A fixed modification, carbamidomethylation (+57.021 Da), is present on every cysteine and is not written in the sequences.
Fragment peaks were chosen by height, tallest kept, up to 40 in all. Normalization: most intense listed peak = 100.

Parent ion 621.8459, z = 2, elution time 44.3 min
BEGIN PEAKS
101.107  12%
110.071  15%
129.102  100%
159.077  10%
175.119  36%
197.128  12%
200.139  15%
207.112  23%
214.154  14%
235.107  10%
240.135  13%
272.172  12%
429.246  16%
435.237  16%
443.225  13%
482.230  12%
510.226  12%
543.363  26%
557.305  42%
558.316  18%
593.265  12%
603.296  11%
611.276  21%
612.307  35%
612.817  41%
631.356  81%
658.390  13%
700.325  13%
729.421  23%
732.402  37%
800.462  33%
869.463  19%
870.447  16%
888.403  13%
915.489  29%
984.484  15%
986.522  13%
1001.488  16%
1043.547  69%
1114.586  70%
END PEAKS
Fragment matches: 175.12: y1, 543.36: y5, 658.39: y6, 729.42: y7, 800.46: y8, 915.49: y9, 986.52: y10, 1043.55: y11, 1114.59: y12, 200.14: b2, 443.23: b5, 700.33: b8, 240.14: b3-NH3, 101.11: a1
Best candidate: KAGADAADAVVVR [99%]
Chemical formula: C52H91N17O18
Theoretical neutral mass: 1241.6728 Da
Mass error: +3.6 ppm
Share of listed intensity explained: 38%
Bond coverage: 9 of 12
Observed mass: 1241.677 Da
Order not shown by the fragments: A9-V12

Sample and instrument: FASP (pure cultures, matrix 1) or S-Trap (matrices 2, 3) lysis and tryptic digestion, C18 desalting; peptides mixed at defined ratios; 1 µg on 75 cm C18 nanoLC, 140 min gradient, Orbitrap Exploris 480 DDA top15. Protease used: trypsin. Run on Orbitrap Exploris 480, fragmented with HCD.